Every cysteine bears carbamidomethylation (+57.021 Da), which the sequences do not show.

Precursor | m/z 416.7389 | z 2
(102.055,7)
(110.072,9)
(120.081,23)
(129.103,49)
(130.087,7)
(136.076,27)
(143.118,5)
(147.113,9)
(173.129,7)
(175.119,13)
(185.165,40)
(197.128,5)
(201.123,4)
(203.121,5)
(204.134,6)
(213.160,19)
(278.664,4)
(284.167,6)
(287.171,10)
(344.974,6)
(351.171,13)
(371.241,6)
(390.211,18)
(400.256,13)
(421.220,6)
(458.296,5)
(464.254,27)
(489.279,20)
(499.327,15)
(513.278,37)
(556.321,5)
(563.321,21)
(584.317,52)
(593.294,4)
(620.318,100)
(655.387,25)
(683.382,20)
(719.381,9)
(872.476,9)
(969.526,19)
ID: LVMVTGGR
Confidence in the match: 99%
Modifications: none | Chemical formula: C35H65N11O10S | Matched intensity: 32% | Bonds covered: 5 of 7 | Observed mass: 831.463 Da
Peak labels:
y1+: 175.119
a2+: 185.165
b2+: 213.160
y4+: 390.211
y5+: 489.279
y6+: 620.318
y7+: 719.381
Likely also present: ALRGDAVVLM(+15.99)GK, 3+, precursor 415.90. Ions: y1+ 147.113, y2+ 204.134, y3+ 351.171, y4+ 464.254, b5+ 513.278, y5+ 563.321, b6+ 584.317, b7+ 683.382

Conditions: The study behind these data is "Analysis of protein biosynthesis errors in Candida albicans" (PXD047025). Source organism: Candida albicans. The study develops mass spectrometry and bioinformatics pipelines to detect low-level amino acid misincorporation across the Candida albicans proteome. It compares a wild-type strain with an engineered strain that misincorporates leucine at high levels at CUG codons. Each lysate was split into 8 gel fractions, and the fractions were reinjected using exclusion lists. Sample conditions: strain: T0; genotype: wild type; material: cells; medium: YPD; time: exponential phase (OD 1.0-1.5). Protein cleavage by trypsin. Instrument: Q Exactive.